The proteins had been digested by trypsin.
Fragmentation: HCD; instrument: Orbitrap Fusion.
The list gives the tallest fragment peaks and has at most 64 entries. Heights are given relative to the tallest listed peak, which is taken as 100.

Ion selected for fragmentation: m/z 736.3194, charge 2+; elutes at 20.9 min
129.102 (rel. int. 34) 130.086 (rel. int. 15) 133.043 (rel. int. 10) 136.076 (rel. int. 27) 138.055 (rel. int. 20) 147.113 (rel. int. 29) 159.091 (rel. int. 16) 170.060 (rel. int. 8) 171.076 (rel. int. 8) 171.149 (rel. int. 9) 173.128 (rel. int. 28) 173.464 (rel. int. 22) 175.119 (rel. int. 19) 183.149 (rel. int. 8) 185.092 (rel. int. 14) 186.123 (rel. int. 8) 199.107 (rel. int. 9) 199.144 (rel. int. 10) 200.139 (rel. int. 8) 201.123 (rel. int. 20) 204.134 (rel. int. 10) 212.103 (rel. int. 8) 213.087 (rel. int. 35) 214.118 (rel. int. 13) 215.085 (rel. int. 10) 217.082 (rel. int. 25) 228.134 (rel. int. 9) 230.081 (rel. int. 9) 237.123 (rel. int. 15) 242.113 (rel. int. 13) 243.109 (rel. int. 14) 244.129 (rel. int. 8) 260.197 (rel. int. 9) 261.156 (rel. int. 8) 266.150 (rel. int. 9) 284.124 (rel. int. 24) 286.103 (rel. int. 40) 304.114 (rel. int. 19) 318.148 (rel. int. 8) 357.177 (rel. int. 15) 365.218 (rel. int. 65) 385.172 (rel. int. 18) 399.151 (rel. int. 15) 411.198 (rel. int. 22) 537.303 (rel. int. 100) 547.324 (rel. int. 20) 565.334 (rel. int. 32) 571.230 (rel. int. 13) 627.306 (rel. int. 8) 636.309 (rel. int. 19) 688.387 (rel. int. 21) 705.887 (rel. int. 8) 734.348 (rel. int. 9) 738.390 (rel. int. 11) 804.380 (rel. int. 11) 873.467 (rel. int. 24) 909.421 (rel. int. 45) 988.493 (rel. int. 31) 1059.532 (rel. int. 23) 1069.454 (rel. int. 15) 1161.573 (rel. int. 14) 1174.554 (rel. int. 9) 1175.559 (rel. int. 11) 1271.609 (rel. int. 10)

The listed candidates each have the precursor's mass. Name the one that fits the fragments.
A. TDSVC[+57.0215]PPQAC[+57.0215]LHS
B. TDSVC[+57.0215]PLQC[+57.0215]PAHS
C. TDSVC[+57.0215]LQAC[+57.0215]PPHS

Answer B: TDSVC[+57.0215]PLQC[+57.0215]PAHS. Tally of matched b and y ions: 5 for A, 7 for B and 5 for C.

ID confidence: high
Peak annotations: 133.043 immonium C(cam) | 217.082 b2 | 243.109 y2 | 286.103 b3-H2O | 304.114 b3 | 385.172 b4-H2O | 411.198 y4 | 571.230 y5 | 909.421 y8 | 1069.454 y9